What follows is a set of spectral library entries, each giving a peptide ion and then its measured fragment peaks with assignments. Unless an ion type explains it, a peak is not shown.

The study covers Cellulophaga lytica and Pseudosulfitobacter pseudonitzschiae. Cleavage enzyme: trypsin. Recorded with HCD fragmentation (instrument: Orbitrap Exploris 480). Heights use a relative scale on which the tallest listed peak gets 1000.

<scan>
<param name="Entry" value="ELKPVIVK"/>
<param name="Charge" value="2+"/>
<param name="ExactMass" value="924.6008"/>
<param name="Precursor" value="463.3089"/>
<mass_to_charge>102.0551 129.1023 130.0863 147.1129 215.1392 225.1239 228.1711 246.1820 310.2130 325.2257 333.7319 342.2451 353.2178 359.2692 398.7880 409.2818 438.3074 454.3029 458.3328 549.3371 555.3868 567.3497 662.4296 683.4837 761.4902 779.5062</mass_to_charge>
<intensity>34 892 206 396 182 21 34 198 171 23 33 84 38 65 33 102 69 1000 25 154 638 43 235 210 86 30</intensity>
<ion>"a1" "y1-H2O" "y1-NH3" "y1" "a2" "b2-H2O" "y2-H2O" "y2" "internal PVI" "internal KPV" "y6-NH3^2" "y6^2" "b3-H2O" "y3" "y7^2" "internal PVIV" "internal LKPV" "prec-H2O^2" "y4" "b5-H2O" "y5" "b5" "b6-H2O" "y6" "b7-H2O" "b7"</ion>
</scan>
Assignment confidence: almost certain, 99%

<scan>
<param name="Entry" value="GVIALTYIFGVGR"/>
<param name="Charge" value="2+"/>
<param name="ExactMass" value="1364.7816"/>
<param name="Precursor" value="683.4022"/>
<mass_to_charge>120.0807 129.1024 136.0763 157.0979 185.1297 232.1410 270.1806 313.2260 341.2180 388.2326 535.2961 648.3882 700.4012 811.4460 912.4961 1025.5791 1096.6151</mass_to_charge>
<intensity>116 478 192 72 88 175 553 95 373 207 365 305 100 646 1000 706 598</intensity>
<ion>"Imm-F" "a2" "Imm-Y" "b2" "internal IA" "y2" "b3" "a4" "b4" "y4" "y5" "y6" "b7-H2O" "y7" "y8" "y9" "y10"</ion>
</scan>
Assignment confidence: almost certain, 99%

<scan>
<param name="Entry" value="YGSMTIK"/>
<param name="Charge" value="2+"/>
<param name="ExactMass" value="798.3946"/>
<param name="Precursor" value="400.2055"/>
<mass_to_charge>104.0529 129.1024 130.0860 136.0756 147.1129 193.0972 215.1392 219.0802 221.0924 260.1965 302.1159 308.1253 320.1282 343.2342 361.2443 377.1496 391.2019 492.2857 522.1991 579.3171 618.3301 636.3387</mass_to_charge>
<intensity>14 79 39 1000 95 55 13 12 63 76 17 15 33 29 67 69 10 31 13 173 86 660</intensity>
<ion>"Imm-M" "y1-H2O" "y1-NH3" "Imm-Y" "y1" "a2" "internal TI" "internal SM" "b2" "y2" "internal SMT-H2O" "b3" "internal SMT" "y3-H2O" "y3" "internal GSMT" "prec-H2O^2" "y4" "b5-H2O" "y5" "y6-H2O" "y6"</ion>
</scan>
Assignment confidence: almost certain, 99%